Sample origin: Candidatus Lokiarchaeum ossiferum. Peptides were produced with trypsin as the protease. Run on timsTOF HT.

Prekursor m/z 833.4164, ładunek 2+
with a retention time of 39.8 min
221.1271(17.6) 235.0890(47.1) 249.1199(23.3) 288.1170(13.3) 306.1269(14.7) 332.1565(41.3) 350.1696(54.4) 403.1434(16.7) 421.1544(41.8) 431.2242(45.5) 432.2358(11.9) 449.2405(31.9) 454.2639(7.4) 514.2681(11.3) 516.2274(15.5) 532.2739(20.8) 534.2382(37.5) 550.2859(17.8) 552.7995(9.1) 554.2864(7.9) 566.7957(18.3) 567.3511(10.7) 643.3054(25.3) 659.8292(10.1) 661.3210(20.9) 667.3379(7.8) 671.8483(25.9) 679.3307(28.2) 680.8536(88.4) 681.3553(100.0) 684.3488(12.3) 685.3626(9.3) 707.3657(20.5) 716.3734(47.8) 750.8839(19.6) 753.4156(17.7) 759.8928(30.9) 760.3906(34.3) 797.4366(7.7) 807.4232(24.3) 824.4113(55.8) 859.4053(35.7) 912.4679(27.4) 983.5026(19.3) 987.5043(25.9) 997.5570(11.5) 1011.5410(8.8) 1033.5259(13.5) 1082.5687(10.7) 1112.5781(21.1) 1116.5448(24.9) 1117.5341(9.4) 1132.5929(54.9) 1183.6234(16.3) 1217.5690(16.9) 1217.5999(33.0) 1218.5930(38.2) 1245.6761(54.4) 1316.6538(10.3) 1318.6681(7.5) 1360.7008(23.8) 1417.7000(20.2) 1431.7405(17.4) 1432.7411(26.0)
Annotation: 235.0890 y2 +SE, 306.1269 y3 +A, 421.1544 y4 +D, 534.2382 y5 +I, 859.4053 y8 +PEV, 987.5043 y9 +K, 1116.5448 y10 +E, 1217.5999 y11 +T, 1316.6538 y12 +V, 1417.7000 y13 +T, 249.1199 b2 +TF, 350.1696 b3 +T, 449.2405 b4 +V, 550.2859 b5 +T, 679.3307 b6 +E, 807.4232 b7 +K, 1033.5259 b9 +PE, 1132.5929 b10 +V, 566.7957 b10++, 1245.6761 b11 +I, 1360.7008 b12 +D, 680.8536 b12++, 1431.7405 b13 +A, 716.3734 b13++, 759.8928 b14++ +S, 288.1170 y3-H2O, 403.1434 y4-H2O, 516.2274 y5-H2O, 332.1565 b3-H2O, 431.2242 b4-H2O, 532.2739 b5-H2O, 661.3210 b6-H2O, 671.8483 b12-H2O++, 707.3657 b13-H2O++, 750.8839 b14-H2O++, 221.1271 a2, 824.4113 precursor-H2O++, 454.2639 internal-KPEV, 554.2864 internal-PEVID, 681.3553 b12++ isotope, 760.3906 b14++ isotope, 1218.5930 y11 isotope, 1432.7411 b13 isotope
Rank 1: TFTVTEKPEVIDASE (confident)
Modifications: none
Formula: C73H116N16O28
Calculated mass: 1664.8145 Da
Matched intensity: 83%
Protein: Immunoglobulin G-binding protein G (spg, P06654)
Location: 277-291
Observed mass: 1664.818 Da
Peptide ends: one end was not made by the enzyme
Stretches of unproven order: T1-F2, P8-E9